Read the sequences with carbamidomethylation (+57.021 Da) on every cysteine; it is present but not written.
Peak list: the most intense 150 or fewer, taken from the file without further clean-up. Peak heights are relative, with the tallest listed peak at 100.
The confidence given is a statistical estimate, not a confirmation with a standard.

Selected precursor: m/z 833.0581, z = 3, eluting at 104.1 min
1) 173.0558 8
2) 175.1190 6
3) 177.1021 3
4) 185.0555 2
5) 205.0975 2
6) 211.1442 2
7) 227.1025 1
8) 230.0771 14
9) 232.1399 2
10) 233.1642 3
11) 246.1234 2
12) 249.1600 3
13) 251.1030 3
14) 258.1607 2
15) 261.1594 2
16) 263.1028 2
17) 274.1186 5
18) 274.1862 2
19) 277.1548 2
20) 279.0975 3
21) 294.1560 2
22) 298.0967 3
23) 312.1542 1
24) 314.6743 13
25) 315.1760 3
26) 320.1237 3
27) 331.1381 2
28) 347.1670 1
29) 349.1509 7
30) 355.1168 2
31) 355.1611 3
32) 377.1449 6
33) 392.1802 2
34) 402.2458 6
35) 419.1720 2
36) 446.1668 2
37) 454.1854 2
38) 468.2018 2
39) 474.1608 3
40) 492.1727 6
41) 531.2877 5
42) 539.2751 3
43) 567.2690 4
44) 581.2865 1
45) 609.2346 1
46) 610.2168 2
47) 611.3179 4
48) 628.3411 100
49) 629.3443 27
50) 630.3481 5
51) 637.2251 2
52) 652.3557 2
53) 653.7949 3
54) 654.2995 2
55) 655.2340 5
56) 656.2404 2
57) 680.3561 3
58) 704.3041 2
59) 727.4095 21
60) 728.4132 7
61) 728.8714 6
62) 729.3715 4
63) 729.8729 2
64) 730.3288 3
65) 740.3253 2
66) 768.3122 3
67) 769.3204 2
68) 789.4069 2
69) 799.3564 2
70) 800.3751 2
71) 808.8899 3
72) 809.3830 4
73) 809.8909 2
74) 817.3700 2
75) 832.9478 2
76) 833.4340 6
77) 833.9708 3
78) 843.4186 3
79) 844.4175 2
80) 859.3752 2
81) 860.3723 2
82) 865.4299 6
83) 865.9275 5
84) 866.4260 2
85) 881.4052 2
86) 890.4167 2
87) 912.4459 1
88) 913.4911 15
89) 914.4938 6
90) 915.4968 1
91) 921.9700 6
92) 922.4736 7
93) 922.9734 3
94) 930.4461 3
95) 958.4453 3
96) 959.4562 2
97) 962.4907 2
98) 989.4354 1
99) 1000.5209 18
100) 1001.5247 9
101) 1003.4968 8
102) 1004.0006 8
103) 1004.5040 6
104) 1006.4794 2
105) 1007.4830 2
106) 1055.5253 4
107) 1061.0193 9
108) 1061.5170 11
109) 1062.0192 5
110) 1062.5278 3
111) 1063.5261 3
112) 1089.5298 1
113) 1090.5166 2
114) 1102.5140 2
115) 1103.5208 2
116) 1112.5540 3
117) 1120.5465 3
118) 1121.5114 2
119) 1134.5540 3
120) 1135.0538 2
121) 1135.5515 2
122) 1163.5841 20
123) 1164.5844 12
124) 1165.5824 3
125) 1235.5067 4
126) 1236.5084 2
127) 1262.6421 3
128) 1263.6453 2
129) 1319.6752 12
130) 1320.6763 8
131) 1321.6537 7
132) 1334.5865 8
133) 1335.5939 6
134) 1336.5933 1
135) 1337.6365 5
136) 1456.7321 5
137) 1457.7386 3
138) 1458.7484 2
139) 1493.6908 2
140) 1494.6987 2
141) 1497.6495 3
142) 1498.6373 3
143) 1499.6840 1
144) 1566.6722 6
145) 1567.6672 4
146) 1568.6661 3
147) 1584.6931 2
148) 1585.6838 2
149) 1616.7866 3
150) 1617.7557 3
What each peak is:
175.1190  y1 +R
274.1862  y2 +V
402.2458  y3 +Q
531.2877  y4 +E
628.3411  y5 +P
314.6743  y5++
727.4095  y6 +V
913.4911  y7 +W
1000.5209  y8 +S
1163.5841  y9 +Y
1262.6421  y10 +V
1319.6752  y11 +G
1456.7321  y12 +H
728.8714  y12++
808.8899  y13++ +C
865.4299  y14++ +I
921.9700  y15++ +I
1003.4968  y16++ +Y
1061.0193  y17++ +D
1134.5540  y18++ +F
173.0558  b2 +DG
230.0771  b3 +G
377.1449  b4 +F
492.1727  b5 +D
655.2340  b6 +Y
768.3122  b7 +I
881.4052  b8 +I
1235.5067  b11 +CHG
1334.5865  b12 +V
1497.6495  b13 +Y
1584.6931  b14 +S
611.3179  y5-NH3
800.3751  y13-NH3++
474.1608  b5-H2O
637.2251  b6-H2O
740.3253  b13-H2O++
1566.6722  b14-H2O
349.1509  a4
177.1021  internal GF-CO
205.0975  internal GF
227.1025  internal PE
246.1234  internal SW-CO
249.1600  internal YI-CO
251.1030  internal YS
263.1028  internal FD
274.1186  internal SW
277.1548  internal YI
279.0975  internal DY
294.1560  internal HGV
298.0967  internal CH
320.1237  internal GFD
355.1168  internal CHG
355.1611  internal PEQ
392.1802  internal DYI
454.1854  internal CHGV
468.2018  internal ICHG
315.1760  y5++ isotope
629.3443  y5 isotope
630.3481  y5 2nd isotope
656.2404  b6 isotope
728.4132  y6 isotope
729.3715  y12++ isotope
729.8729  y12++ 2nd isotope
769.3204  b7 isotope
865.9275  y14++ isotope
866.4260  y14++ 2nd isotope
914.4938  y7 isotope
915.4968  y7 2nd isotope
922.4736  y15++ isotope
922.9734  y15++ 2nd isotope
1001.5247  y8 isotope
1004.0006  y16++ isotope
1004.5040  y16++ 2nd isotope
1061.5170  y17++ isotope
1062.0192  y17++ 2nd isotope
1062.5278  y17++ 3rd isotope
1135.0538  y18++ isotope
1135.5515  y18++ 2nd isotope
1164.5844  y9 isotope
1165.5824  y9 2nd isotope
1236.5084  b11 isotope
1263.6453  y10 isotope
1320.6763  y11 isotope
1335.5939  b12 isotope
1336.5933  b12 2nd isotope
1457.7386  y12 isotope
1458.7484  y12 2nd isotope
1567.6672  b14-H2O isotope
1568.6661  b14-H2O 2nd isotope
1585.6838  b14 isotope
Best candidate: DGGFDYIICHGVYSWVPEQVR (confident, 99%)
Formula: C114H161N29O33S; Monoisotopic mass: 2496.1532 Da; Precursor error: -0.3 ppm; Matched intensity: 80%; Bond coverage: 19 of 20; Measured neutral mass: 2496.152 Da

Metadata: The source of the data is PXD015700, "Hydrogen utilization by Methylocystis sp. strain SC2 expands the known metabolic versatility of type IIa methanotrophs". Source organism: Methylocystis hydrogenophila. Sample details: strain: SC2; material: cells. The protease here was trypsin. The mass spectrometer used for acquisition was Q Exactive.